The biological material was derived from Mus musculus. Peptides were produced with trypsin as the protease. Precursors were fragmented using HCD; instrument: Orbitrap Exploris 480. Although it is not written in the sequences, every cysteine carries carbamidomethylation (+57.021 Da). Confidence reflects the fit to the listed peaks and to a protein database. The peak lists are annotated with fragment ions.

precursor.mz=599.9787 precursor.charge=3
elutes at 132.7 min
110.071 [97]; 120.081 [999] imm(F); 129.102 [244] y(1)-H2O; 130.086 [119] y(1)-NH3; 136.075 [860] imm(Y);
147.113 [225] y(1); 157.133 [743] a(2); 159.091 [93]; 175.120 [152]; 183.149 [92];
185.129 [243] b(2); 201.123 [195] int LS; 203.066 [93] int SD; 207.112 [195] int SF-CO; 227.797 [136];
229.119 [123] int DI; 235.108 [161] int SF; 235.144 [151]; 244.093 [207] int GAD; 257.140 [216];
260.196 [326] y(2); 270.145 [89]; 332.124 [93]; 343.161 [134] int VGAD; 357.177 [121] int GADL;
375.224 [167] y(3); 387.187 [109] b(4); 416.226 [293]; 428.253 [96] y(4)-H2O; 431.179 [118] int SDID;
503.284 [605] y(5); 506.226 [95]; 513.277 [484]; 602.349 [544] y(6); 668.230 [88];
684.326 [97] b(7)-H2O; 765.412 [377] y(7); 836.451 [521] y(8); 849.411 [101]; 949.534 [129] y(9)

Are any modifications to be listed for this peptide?
None to report.

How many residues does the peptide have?
A total of 17 residues.

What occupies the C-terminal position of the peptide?
K (lysine).

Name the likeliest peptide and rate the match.
ALSDIDSFIAYVGADLK (0.99)